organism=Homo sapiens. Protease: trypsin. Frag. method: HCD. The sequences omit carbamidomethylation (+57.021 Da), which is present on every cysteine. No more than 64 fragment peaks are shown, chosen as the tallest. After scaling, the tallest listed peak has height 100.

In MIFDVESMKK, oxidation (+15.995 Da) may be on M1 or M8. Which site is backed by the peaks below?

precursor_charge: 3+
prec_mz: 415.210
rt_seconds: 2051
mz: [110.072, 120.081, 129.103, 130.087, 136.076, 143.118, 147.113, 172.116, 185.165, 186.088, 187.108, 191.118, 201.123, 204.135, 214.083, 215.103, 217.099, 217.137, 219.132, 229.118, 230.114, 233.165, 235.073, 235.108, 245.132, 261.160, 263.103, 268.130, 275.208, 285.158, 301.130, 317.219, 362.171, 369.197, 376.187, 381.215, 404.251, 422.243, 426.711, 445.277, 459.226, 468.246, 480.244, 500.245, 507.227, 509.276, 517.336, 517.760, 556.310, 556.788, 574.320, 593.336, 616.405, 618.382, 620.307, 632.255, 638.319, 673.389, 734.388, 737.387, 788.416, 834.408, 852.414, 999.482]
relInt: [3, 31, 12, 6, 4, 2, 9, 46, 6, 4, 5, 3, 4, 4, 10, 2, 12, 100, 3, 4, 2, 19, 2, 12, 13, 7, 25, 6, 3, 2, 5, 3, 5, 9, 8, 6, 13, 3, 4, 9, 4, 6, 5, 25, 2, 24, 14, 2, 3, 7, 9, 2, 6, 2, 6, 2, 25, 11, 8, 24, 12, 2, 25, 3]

Localization to M8 is in line with y8++ at 500.245, y5+ at 638.319 and y7+ at 852.414; localization to M1 is not. Result: site M8, MIFDVESM(ox)KK.

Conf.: 0.90
Matched peaks: 120.08: imm(F); 129.10: y1-H2O+; 130.09: y1-NH3+; 147.11: y1+; 187.11: int(DV-CO); 201.12: int(VE-CO); 215.10: int(DV); 217.14: a2+; 229.12: int(VE); 233.17: int(IF-CO); 235.07: int(SM(ox)); 235.11: int(FD-CO); 245.13: b2+; 261.16: int(IF); 263.10: int(FD); 275.21: y2+; 362.17: int(FDV); 369.20: y6++; 376.19: int(IFD); 422.24: y3+; 426.71: y7++; 445.28: y4-CH4SO+; 468.25: y8-CH4SO++; 500.25: y8++; 507.23: b4+; 509.28: y4+; 556.79: y9++; 574.32: y5-CH4SO+; 620.31: y5-H2O+; 638.32: y5+; 673.39: y6-CH4SO+; 737.39: y6+; 788.42: y7-CH4SO+; 834.41: y7-H2O+; 852.41: y7+; 999.48: y8+